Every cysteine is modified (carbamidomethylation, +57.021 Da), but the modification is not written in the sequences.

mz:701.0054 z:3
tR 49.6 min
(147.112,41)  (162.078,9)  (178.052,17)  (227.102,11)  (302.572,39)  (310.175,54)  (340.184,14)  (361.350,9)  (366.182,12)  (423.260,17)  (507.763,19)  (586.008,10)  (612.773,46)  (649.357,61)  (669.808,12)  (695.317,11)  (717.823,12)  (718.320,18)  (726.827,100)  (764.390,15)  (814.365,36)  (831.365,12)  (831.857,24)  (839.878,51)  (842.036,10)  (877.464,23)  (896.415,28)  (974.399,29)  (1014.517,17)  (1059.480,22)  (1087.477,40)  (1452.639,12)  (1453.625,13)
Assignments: b_12 2+ 726.827 | y_5 649.357 | y_2 310.175 | b_14 2+ 839.878 | b_10 2+ 612.773 | y_1 147.112 | b_9 1087.477 | b_7 814.365 | b_8 974.399 | b_15 2+ 896.415 | y_7 877.464 | a_9 1059.480 | y_8 2+ 507.763 | b_12-NH3 2+ 718.320 | y_3 423.260 | y_8 1014.517 | y_6 764.390 | internal PEL 340.184 | b_12 1452.639 | b_14-NH3 2+ 831.365 | b_12-H2O 2+ 717.823 | parent-NH3 3+ 695.317 | internal PE 227.102
Ranking:
  QDRELGDCIHLDPELYK (0.99)
Elemental formula: C90H141N25O31S | Calculated mass: 2099.9946 Da | Explained intensity: 82% | Bonds covered: 9 of 16 | From protein: Heme haloperoxidase family profile domain-containing protein (ASPBRDRAFT_192007, A0A1L9UVW2) | Residues: 119-135 | Species: Aspergillus brasiliensis | Residues whose order the peaks leave open: Q1-D7, P13-E14

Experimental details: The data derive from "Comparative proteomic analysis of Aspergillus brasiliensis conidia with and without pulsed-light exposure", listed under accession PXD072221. Origin (species): Aspergillus brasiliensis CBS 101740. Sample conditions: strain: CBS 101740; material: conidia; treatment: pulsed light; dose: 1.24 J/cm2. The digestion used trypsin. MS used: Q Exactive HF.